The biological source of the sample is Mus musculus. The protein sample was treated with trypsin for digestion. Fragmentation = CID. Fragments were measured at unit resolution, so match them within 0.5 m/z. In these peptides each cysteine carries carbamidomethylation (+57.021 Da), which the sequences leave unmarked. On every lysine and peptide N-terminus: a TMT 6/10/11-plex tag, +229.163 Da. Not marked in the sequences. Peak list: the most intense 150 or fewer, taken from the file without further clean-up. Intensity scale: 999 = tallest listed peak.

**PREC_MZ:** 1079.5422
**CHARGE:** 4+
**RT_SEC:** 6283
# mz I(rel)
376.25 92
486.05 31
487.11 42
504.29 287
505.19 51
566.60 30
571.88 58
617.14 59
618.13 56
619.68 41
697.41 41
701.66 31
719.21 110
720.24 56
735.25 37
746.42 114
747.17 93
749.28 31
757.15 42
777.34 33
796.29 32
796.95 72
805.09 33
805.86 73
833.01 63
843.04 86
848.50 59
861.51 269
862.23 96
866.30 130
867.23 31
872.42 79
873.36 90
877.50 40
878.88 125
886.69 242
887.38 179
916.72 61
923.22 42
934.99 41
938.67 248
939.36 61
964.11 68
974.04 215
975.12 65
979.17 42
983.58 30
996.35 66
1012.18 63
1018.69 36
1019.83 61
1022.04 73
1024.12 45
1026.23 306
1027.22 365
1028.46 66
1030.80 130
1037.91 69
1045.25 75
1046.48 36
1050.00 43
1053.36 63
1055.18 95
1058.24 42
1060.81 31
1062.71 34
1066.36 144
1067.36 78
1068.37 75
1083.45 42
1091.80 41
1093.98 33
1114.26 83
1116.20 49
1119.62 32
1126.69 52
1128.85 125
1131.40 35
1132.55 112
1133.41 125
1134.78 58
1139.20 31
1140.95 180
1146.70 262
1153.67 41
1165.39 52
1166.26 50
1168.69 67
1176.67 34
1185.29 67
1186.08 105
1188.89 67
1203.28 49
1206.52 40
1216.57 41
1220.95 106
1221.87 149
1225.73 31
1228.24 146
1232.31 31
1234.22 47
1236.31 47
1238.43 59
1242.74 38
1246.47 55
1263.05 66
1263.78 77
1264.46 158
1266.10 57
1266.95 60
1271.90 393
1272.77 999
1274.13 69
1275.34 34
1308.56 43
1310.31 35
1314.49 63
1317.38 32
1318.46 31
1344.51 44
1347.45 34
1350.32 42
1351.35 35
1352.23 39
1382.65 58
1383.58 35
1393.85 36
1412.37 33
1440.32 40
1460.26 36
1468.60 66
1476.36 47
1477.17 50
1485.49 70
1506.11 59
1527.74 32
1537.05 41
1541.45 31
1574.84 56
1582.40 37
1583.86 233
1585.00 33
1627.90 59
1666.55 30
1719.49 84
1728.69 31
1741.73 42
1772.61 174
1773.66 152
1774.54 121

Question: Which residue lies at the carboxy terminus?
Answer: K = lysine.

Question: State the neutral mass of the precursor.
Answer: Taking the proton mass 1.00728 off the m/z and then multiplying by 4 gives 4314.140 Da.

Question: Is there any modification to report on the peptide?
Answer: No, there is none to report.

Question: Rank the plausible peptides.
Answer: EVNYMCPLNSDGYPDSLALANNSTLTIGTIDEIQK
ID confidence: 0.99
Next best: -

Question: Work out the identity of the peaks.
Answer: y22^2+ 1271.90 | b6 1026.23 | y2 504.29 | y5 861.51 | y15^2+ 938.67 | y16^2+ 974.04 | b13 1772.61 | b13 isotope 1773.66 | y18^2+ 1066.36 | y17^2+ 1030.80 | b5 866.30 | b18^2+ 1128.85 | y4 746.42 | y8 1132.55 | b10^2+ 719.21 | b20^2+ 1220.95 | y1 376.25 | y2 isotope 505.19 | b4 735.25 | b5 isotope 867.23

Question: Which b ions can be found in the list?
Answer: b4, b5, b6, b10, b13, b18 and b20.

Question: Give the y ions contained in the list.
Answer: y1, y2, y4, y5, y8, y15, y16, y17, y18 and y22.